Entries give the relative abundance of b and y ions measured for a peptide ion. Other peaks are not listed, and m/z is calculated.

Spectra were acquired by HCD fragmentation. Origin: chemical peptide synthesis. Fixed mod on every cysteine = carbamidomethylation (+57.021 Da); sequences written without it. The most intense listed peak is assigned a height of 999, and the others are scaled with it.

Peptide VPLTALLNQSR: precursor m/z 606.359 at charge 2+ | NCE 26
175.12 40 y1
197.13 210 b2
262.15 40 y2
310.21 100 b3
390.21 20 y3
411.26 80 b4
451.76 20 y8²⁺
482.30 60 b5
504.25 180 y4
508.30 20 y9²⁺
556.82 999 y10²⁺
595.38 70 b6
617.34 250 y5
708.47 40 b7
730.42 280 y6
801.46 270 y7
902.51 470 y8
1015.59 310 y9
1112.64 60 y10

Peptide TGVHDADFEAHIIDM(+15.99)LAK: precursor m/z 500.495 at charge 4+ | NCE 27
147.11 140 y1
159.08 120 b2
218.15 40 y2
255.62 70 b5²⁺
348.65 130 b7²⁺
394.17 70 b11³⁺
395.20 30 b4
435.23 60 y11³⁺
478.27 70 y4
478.77 80 y8²⁺
510.23 30 b5
514.28 190 y9²⁺
578.81 140 y10²⁺
581.27 320 b6
590.75 60 b11²⁺
593.30 130 y5
614.30 220 y16³⁺
633.31 999 y17³⁺
652.34 230 y11²⁺
696.29 120 b7
706.38 240 y6
709.85 130 y12²⁺
745.37 60 y13²⁺
761.35 50 b14²⁺
802.88 120 y14²⁺
819.46 110 y7
834.87 40 b15²⁺
871.41 30 y15²⁺
1043.44 30 b10

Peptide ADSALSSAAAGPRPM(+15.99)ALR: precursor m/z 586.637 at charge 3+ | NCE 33
175.12 120 y1
187.07 180 b2
274.10 210 b3
345.14 80 b4
457.26 60 y8²⁺
458.22 30 b5
492.77 60 y9²⁺
528.29 100 y10²⁺
563.81 90 y11²⁺
607.33 340 y12²⁺
650.84 999 y13²⁺
707.39 539 y14²⁺
742.90 130 y15²⁺
786.42 180 y16²⁺
843.93 30 y17²⁺